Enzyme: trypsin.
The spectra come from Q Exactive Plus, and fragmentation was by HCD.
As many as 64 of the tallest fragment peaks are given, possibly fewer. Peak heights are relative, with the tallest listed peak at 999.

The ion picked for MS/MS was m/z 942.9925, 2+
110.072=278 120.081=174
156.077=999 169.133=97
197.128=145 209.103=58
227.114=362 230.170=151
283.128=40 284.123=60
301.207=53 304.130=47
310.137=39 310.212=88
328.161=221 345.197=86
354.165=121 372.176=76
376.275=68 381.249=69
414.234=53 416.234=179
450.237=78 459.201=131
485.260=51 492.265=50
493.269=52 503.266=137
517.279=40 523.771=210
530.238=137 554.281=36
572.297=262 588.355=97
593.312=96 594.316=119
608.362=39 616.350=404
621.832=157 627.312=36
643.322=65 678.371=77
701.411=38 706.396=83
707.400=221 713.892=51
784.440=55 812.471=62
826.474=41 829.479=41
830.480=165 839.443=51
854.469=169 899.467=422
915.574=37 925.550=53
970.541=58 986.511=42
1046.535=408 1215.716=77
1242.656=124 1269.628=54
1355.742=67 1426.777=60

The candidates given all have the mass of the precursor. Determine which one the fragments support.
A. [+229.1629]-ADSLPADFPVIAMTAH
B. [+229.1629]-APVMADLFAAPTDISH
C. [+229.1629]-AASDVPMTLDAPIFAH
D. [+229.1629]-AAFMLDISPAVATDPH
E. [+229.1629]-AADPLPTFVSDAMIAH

A, [+229.1629]-ADSLPADFPVIAMTAH. b and y ions matched: 19 for A, 2 for B, 3 for C, 2 for D and 3 for E.

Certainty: almost certain
Ions assigned: {"156.077": "y1", "899.467": "b7", "1046.535": "b8", "616.350": "b4", "227.114": "y2", "110.072": "Imm-H", "328.161": "y3", "416.234": "b2", "120.081": "Imm-F", "230.170": "tag ion", "197.128": "int. PV", "530.238": "y5", "503.266": "b3", "459.201": "y4", "1242.656": "b10", "169.133": "int. PV-CO", "588.355": "a4", "310.212": "int. PVI", "381.249": "int. PVIA", "1355.742": "b11", "643.322": "y6", "284.123": "int. PAD", "1426.777": "b12", "209.103": "y2-H2O", "784.440": "b6", "1269.628": "y12", "301.207": "b1", "839.443": "y8", "485.260": "b3-H2O", "304.130": "int. AMT", "986.511": "y9", "627.312": "int. PADFPV"}